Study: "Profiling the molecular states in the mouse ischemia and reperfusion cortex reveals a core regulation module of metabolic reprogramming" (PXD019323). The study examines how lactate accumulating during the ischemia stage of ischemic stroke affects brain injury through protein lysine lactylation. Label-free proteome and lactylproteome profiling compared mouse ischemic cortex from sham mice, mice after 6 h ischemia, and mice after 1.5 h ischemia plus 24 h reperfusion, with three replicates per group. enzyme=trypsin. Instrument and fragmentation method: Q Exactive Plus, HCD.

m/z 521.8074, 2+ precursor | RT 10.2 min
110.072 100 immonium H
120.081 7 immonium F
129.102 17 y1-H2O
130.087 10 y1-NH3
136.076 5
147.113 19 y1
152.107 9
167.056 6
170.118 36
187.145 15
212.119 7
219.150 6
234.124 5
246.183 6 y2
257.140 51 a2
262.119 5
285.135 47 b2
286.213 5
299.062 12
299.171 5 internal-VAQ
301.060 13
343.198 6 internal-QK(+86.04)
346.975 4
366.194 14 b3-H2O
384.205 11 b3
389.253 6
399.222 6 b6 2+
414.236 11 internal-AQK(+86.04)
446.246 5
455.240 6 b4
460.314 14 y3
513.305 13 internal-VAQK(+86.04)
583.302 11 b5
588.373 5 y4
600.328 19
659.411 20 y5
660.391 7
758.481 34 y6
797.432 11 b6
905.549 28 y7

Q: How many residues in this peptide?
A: 8 residues long.

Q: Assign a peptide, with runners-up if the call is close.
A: HFVAQK(+86.04)VK
Confidence: fairly confident

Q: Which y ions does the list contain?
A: y1, y2, y3, y4, y5, y6 and y7.

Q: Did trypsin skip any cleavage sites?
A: No missed cleavages.